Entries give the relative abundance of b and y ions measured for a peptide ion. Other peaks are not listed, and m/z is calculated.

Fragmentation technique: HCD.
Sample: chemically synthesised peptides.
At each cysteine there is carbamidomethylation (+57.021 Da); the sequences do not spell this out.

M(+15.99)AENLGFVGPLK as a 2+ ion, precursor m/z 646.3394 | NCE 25
1) 147.113,90 = y1+
2) 219.080,579 = b2+
3) 260.197,10 = y2+
4) 348.122,350 = b3+
5) 357.250,140 = y3+
6) 414.271,599 = y4+
7) 462.165,160 = b4+
8) 513.340,220 = y5+
9) 537.303,20 = y10++
10) 575.249,420 = b5+
11) 632.271,30 = b6+
12) 660.408,140 = y6+
13) 717.429,999 = y7+
14) 779.339,50 = b7+
15) 830.513,260 = y8+
16) 878.408,80 = b8+
17) 935.429,30 = b9+
18) 944.556,500 = y9+
19) 1073.599,410 = y10+
20) 1144.636,90 = y11+

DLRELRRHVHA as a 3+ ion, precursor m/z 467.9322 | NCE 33
1) 227.114,294 = y2+
2) 229.118,206 = b2+
3) 326.182,59 = y3+
4) 392.227,88 = b6++
5) 444.767,999 = y7++
6) 463.241,59 = y4+
7) 470.278,88 = b7++
8) 509.289,88 = y8++
9) 514.262,323 = b4+
10) 588.341,59 = b9++

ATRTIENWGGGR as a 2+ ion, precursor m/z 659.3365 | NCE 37
1) 173.092,320 = b2+
2) 175.119,470 = y1+
3) 232.140,70 = y2+
4) 289.162,130 = y3+
5) 329.193,340 = b3+
6) 346.183,420 = y4+
7) 430.241,110 = b4+
8) 532.263,350 = y5+
9) 543.325,100 = b5+
10) 543.770,30 = b10++
11) 573.294,190 = y10++
12) 623.818,110 = y11++
13) 646.306,819 = y6+
14) 672.367,450 = b6+
15) 775.348,819 = y7+
16) 786.410,559 = b7+
17) 888.432,579 = y8+
18) 972.490,260 = b8+
19) 989.480,999 = y9+
20) 1029.511,170 = b9+
21) 1086.533,160 = b10+
22) 1143.554,220 = b11+
23) 1246.629,20 = y11+

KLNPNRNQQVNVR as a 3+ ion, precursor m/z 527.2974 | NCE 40
1) 175.119,240 = y1+
2) 242.186,40 = b2+
3) 274.187,50 = y2+
4) 356.229,40 = b3+
5) 388.230,90 = y3+
6) 487.299,90 = y4+
7) 507.284,30 = y8++
8) 547.297,30 = b9++
9) 564.305,50 = y9++
10) 612.831,869 = y10++
11) 615.357,70 = y5+
12) 653.852,20 = b11++
13) 669.853,999 = y11++
14) 726.395,769 = y12++
15) 743.416,40 = y6+
16) 857.459,80 = y7+

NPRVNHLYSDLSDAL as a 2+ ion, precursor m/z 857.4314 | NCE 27
1) 203.139,70 = y2+
2) 416.233,90 = b7++
3) 497.764,80 = b8++
4) 541.281,60 = b9++
5) 581.315,50 = b5+
6) 598.794,629 = b10++
7) 655.336,270 = b11++
8) 698.852,170 = b12++
9) 718.374,170 = b6+
10) 756.365,999 = b13++
11) 791.884,539 = b14++
12) 800.410,110 = y14++
13) 831.458,300 = b7+
14) 994.522,210 = b8+
15) 1081.554,50 = b9+
16) 1196.581,90 = b10+

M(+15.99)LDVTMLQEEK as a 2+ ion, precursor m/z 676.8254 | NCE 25
1) 147.113,50 = y1+
2) 261.127,539 = b2+
3) 276.155,70 = y2+
4) 376.154,440 = b3+
5) 405.198,120 = y3+
6) 475.222,260 = b4+
7) 533.257,180 = y4+
8) 576.270,90 = b5+
9) 646.341,230 = y5+
10) 707.310,40 = b6+
11) 777.381,310 = y6+
12) 820.394,70 = b7+
13) 878.429,899 = y7+
14) 948.453,40 = b8+
15) 977.497,440 = y8+
16) 1077.495,40 = b9+
17) 1092.524,999 = y9+
18) 1205.608,110 = y10+

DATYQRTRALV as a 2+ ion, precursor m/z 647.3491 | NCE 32
1) 187.071,60 = b2+
2) 288.119,90 = b3+
3) 422.262,10 = y7++
4) 458.309,40 = y4+
5) 503.793,20 = y8++
6) 554.317,40 = y9++
7) 559.356,90 = y5+
8) 589.836,999 = y10++
9) 735.342,20 = b6+
10) 836.390,10 = b7+
11) 992.491,30 = b8+

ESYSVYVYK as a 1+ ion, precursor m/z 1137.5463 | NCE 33
1) 147.113,240 = y1+
2) 217.082,140 = b2+
3) 310.176,999 = y2+
4) 380.145,340 = b3+
5) 409.245,420 = y3+
6) 467.177,350 = b4+
7) 566.246,280 = b5+
8) 572.308,779 = y4+
9) 671.376,130 = y5+
10) 729.309,180 = b6+
11) 758.408,110 = y6+
12) 828.377,40 = b7+
13) 921.472,40 = y7+